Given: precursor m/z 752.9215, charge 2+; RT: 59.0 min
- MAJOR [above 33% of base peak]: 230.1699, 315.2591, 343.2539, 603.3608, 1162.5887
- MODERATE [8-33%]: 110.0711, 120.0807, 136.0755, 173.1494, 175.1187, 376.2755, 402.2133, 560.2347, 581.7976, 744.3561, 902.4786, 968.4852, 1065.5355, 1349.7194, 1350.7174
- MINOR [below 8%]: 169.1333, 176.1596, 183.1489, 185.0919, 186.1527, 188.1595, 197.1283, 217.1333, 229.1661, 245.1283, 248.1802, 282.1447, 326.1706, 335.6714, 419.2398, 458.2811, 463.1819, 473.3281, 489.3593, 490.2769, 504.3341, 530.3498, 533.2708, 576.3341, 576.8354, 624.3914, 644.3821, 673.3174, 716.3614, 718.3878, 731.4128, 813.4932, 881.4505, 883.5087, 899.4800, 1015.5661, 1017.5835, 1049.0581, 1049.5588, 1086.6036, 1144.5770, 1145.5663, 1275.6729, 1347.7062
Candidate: [+229.1629]-LPPSYDLAPFR 0.99
Formula: C69[13C]4H110N15[15N]O18; Theoretical neutral mass: 1503.8289 Da; Matched intensity: 73%; Bonds covered: 9 of 10; From protein: Peroxisomal sarcosine oxidase (Pipox, Q9D826); Residues: 368-378; Protein's organism: Mus musculus; Neutral mass: 1503.828 Da
Matched peaks: whole tag 230.1699, y10 1162.5887, y5 603.3608, b1 343.2539, a1 315.2591, y9 1065.5355, y1 175.1187, y10 2+ 581.7976, y3-NH3 402.2133, internal-PPSYD 560.2347, b6 902.4786, y8 968.4852, imm. F 120.0807, imm. Y 136.0755, y3 419.2398, y4 490.2769, y10-NH3 1145.5663, y7 881.4505, internal-PF-CO 217.1333, y6 718.3878, internal-PSYD 463.1819, y9 2+ 533.2708, b8 1086.6036, internal-PS 185.0919, internal-PPSYDL 673.3174, internal-PF 245.1283, y10-H2O 1144.5770, b7 1015.5661, b4 624.3914, internal-PPS 282.1447

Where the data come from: Source species: Mus musculus. Recorded for this sample: strain: C57BL/6N; sex: male and female mixed in TMT set. Digested with trypsin. Which instrument and fragmentation? Orbitrap Exploris 240 and HCD.